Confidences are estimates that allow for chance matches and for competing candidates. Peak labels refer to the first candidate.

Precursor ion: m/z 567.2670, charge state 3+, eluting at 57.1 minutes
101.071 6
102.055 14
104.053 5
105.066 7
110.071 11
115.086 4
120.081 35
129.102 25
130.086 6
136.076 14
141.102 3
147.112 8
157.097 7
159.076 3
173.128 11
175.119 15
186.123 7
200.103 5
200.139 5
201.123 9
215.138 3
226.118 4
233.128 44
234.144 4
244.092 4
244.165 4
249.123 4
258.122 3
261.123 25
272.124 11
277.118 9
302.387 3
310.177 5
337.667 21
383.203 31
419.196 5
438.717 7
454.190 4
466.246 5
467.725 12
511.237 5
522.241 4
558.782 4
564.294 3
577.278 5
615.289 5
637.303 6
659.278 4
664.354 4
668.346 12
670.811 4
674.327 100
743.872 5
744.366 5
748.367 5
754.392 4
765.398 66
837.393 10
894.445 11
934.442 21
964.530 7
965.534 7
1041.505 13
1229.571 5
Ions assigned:
* 101.07 = Imm-Q
* 102.06 = Imm-E
* 104.05 = Imm-M
* 120.08 = Imm-F
* 129.10 = a2
* 130.09 = y1-NH3
* 147.11 = y1
* 157.10 = b2
* 244.09 = int(GDA)
* 244.17 = y2
* 272.12 = b3
* 383.20 = y8 2+
* 438.72 = y9-H2O 2+
* 454.19 = b5-NH3
* 522.24 = int(PD[-18.0106]GGGR)
* 615.29 = y12 2+
* 659.28 = b7
* 668.35 = y7
* 670.81 = y13-NH3 2+
* 748.37 = y8-NH3
* 765.40 = y8
* 894.45 = y9
* 1041.51 = y10
* 1229.57 = y12
Best match: VGDAQGMFEPD[-18.0106]GGGRPK - 80%; alternatively anything else - 20%

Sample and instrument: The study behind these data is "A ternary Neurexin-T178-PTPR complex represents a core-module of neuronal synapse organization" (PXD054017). Species listed for the study: Mus musculus and Rattus norvegicus. Sample conditions: material: brain membrane fraction; treatment: none (input membranes); method: Q Exactive HF-X, HCD top25. Digestion was done with trypsin. Peptides were fragmented with HCD.